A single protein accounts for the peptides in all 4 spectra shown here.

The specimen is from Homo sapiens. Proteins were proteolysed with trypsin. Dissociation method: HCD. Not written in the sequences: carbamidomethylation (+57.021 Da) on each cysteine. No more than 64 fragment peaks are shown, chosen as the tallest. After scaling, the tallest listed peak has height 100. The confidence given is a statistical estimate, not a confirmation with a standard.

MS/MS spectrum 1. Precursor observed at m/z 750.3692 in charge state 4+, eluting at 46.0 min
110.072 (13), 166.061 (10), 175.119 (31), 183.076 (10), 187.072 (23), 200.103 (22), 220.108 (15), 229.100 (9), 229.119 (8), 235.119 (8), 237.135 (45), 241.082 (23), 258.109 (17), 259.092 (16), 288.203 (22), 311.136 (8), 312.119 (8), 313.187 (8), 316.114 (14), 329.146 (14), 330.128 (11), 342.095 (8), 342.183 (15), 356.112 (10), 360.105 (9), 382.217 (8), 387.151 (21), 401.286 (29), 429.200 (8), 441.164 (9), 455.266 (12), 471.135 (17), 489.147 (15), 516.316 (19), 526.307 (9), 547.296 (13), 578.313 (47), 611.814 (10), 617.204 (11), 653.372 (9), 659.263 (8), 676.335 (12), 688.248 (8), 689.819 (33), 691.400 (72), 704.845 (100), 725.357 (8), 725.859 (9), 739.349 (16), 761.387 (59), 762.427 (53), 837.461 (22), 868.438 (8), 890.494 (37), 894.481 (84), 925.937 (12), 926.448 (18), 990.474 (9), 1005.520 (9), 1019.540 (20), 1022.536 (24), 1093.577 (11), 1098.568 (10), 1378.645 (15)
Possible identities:
  VHPMILAQEEDDVLGEEAQGSPHDIIR - almost certain
Ion assignments: imm. H 110.072 | y1 175.119 | int GE 187.072 | int AQ 200.103 | int PM 229.100 | int DI 229.119 | int HP 235.119 | b2 237.135 | int EE-18 241.082 | int QE 258.109 | int EE 259.092 | y2 288.203 | int AQE-18 311.136 | int LAQ 313.187 | int GEE 316.114 | int AQE 329.146 | int DDV 330.128 | int EDD-18 342.095 | int PMI 342.183 | int EDD 360.105 | int QEE 387.151 | y3 401.286 | int LGEE 429.200 | int EEDD 489.147 | y4 516.316 | int PMILA 526.307 | y10(2+) 547.296 | b5 578.313 | y11(2+) 611.814 | y5 653.372 | y12(2+) 676.335 | b12(2+) 689.819 | b6 691.400 | y13(2+) 704.845 | b13(2+) 739.349 | y14(2+) 761.387 | b7 762.427 | y7 837.461 | y16(2+) 868.438 | b8 890.494 | y8 894.481 | y17(2+) 925.937 | y18(2+) 990.474 | y9-17 1005.520 | b9 1019.540 | y9 1022.536 | y10 1093.577 | b12 1378.645

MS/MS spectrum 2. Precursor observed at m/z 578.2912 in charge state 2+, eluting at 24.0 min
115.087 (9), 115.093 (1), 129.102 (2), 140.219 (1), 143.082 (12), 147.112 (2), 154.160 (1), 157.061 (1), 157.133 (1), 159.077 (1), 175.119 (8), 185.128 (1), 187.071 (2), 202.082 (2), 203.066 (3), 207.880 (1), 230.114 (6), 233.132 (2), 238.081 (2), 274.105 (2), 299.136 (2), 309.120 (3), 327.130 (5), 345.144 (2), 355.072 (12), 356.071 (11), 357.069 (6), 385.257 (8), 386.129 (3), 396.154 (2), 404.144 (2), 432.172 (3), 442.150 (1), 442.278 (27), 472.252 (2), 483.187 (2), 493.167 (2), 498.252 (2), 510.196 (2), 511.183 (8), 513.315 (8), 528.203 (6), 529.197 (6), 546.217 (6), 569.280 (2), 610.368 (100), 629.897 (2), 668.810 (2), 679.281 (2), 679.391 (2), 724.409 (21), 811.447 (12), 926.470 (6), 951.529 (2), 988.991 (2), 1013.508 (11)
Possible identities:
  AASDSNPAGPLR - almost certain
Ion assignments: a2 115.087 | b2 143.082 | int AS 159.077 | y1 175.119 | int SN 202.082 | int SD 203.066 | b3 230.114 | int ASD 274.105 | int SNP 299.136 | b4-18 327.130 | b4 345.144 | y3 385.257 | int SDSN 404.144 | b5 432.172 | y4 442.278 | y10-18(2+) 498.252 | y5 513.315 | b6-18 528.203 | b6 546.217 | y6 610.368 | y7 724.409 | y8 811.447 | y9 926.470 | y10 1013.508

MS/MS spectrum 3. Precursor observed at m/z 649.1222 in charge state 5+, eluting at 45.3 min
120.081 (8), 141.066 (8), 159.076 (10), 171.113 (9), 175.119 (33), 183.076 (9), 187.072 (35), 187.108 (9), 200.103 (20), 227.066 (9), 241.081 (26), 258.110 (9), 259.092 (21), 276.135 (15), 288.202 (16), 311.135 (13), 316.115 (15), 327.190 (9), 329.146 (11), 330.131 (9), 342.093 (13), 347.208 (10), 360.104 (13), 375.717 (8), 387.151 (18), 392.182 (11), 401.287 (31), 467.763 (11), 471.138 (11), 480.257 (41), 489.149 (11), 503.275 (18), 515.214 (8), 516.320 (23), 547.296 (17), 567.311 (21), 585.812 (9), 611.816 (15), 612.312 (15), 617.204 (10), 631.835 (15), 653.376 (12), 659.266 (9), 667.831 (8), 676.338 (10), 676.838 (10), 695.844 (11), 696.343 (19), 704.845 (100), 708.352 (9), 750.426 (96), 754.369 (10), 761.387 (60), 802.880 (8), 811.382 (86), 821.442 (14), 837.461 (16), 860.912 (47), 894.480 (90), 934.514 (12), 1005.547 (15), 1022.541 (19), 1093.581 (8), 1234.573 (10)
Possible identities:
  DKVHPMILAQEEDDVLGEEAQGSPHDIIR - almost certain
Ion assignments: int GE-28 159.076 | int LG 171.113 | y1 175.119 | int GE 187.072 | int AQ 200.103 | int EE-18 241.081 | int QE 258.110 | int EE 259.092 | y2 288.202 | int AQE-18 311.135 | int GEE 316.115 | y5(2+) 327.190 | int AQE 329.146 | int DDV 330.131 | int EDD-18 342.093 | int EDD 360.104 | y6(2+) 375.717 | int QEE 387.151 | y3 401.287 | b8(2+) 467.763 | b4 480.257 | int EEDD 489.149 | b9(2+) 503.275 | y4 516.320 | y10(2+) 547.296 | b10(2+) 567.311 | y11(2+) 611.816 | y11(2+) M+1 612.312 | b11(2+) 631.835 | y5 653.376 | y12-17(2+) 667.831 | y12(2+) 676.338 | y12(2+) M+1 676.838 | y13-18(2+) 695.844 | b12(2+) 696.343 | y13(2+) 704.845 | b6 708.352 | y6 750.426 | y14(2+) 761.387 | b14-17(2+) 802.880 | b14(2+) 811.382 | b7 821.442 | y7 837.461 | b15(2+) 860.912 | y8 894.480 | b8 934.514 | b9 1005.547 | y9 1022.541 | y10 1093.581

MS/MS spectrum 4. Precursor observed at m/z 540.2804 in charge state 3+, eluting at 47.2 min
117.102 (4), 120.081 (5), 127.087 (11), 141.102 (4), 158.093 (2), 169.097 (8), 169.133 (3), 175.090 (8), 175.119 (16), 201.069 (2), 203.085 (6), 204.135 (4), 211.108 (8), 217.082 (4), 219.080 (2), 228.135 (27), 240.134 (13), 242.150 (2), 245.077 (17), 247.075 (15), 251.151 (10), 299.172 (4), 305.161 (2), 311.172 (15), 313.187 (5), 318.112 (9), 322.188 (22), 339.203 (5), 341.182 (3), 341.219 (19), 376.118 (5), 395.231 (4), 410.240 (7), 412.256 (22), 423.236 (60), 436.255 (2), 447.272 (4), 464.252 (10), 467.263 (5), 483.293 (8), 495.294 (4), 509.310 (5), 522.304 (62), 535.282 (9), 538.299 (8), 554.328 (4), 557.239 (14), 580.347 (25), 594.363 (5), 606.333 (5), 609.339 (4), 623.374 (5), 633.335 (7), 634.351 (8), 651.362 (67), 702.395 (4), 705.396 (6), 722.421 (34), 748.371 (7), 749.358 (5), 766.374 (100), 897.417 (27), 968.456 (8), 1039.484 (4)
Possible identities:
  VQLAPAAAMDEVTFR - almost certain
Ion assignments: imm. F 120.081 | int AP-28 141.102 | y1-17 158.093 | int AP 169.097 | int AM-28 175.090 | y1 175.119 | int AM 203.085 | b2-17 211.108 | int DE-28 217.082 | int MD-28 219.080 | b2 228.135 | int APA 240.134 | int QL 242.150 | int DE 245.077 | int MD 247.075 | y2-17 305.161 | int APAA 311.172 | int QLA 313.187 | int AMD 318.112 | y2 322.188 | b3 341.219 | int MDE 376.118 | b4-17 395.231 | int QLAP 410.240 | b4 412.256 | y3 423.236 | b5 509.310 | y4 522.304 | int PAAAMD 557.239 | b6 580.347 | y5-18 633.335 | b7-17 634.351 | b8-17 705.396 | b8 722.421 | y6-18 748.371 | y6 766.374 | y7 897.417 | y8 968.456 | y9 1039.484

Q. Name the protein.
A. Methyltransferase-like protein 22 (METTL22, Q9BUU2).

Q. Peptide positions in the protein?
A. VQLAPAAAMDEVTFR (2-16), AASDSNPAGPLR (130-141), DKVHPMILAQEEDDVLGEEAQGSPHDIIR (142-170), VHPMILAQEEDDVLGEEAQGSPHDIIR (144-170).

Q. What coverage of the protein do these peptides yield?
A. 56 of 404 residues covered (14%).